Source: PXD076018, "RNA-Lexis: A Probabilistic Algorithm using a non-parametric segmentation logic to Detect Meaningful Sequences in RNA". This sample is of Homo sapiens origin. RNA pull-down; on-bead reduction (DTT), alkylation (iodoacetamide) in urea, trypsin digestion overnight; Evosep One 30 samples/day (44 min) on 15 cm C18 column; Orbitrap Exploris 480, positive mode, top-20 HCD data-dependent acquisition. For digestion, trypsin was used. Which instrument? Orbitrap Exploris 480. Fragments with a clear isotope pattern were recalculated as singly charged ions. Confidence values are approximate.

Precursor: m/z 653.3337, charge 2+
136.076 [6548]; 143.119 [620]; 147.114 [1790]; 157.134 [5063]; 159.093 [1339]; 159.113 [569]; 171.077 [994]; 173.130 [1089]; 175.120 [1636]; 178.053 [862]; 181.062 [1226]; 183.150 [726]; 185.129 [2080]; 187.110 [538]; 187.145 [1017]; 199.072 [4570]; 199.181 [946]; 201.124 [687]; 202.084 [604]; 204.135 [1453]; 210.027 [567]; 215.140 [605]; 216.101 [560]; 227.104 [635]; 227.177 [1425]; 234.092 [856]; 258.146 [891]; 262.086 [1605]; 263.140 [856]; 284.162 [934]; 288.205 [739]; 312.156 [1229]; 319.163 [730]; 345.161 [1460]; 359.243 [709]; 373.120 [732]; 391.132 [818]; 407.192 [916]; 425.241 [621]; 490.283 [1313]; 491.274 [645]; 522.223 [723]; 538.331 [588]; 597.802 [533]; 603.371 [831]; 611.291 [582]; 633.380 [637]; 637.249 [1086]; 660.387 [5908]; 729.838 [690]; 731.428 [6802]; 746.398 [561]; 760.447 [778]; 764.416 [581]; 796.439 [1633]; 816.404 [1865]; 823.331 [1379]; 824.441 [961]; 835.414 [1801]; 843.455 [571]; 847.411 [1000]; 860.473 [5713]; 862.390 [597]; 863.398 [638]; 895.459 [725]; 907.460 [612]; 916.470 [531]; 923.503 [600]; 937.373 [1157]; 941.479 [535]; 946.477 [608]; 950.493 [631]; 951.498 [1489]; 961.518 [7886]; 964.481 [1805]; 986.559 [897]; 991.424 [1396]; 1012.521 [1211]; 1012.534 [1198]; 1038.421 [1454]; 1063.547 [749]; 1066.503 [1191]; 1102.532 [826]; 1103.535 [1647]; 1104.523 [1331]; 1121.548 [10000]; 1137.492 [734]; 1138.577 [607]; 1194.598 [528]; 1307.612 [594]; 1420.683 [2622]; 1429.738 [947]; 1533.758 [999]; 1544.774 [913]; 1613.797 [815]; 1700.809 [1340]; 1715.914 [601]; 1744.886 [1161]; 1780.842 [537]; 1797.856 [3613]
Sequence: AIC(+57.02)TEAGLMALR, probability 0.99
Formula: C54H96N16O17S2
Precursor error: -4.0 ppm
Bonds covered: 10 of 11
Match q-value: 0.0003
Protein match: 26S proteasome regulatory subunit 4 (PSMC1, P62191)
Position in protein: 397-408
Protein's organism: Homo sapiens
Precursor neutral mass: 1304.653 Da
Order not fixed by the main ion series: A1-I2
Peak annotations:
157.134	a2
175.120	y1
185.129	b2
288.205	y2
345.161	b3
359.243	y3
373.120	C(+57.02)TE-H2O internal
391.132	C(+57.02)TE internal
490.283	y4
603.371	y5
660.387	y6
731.428	y7
816.404	b8
860.473	y8
961.518	y9
1103.535	y10-H2O
1104.523	y10-NH3
1121.548	y10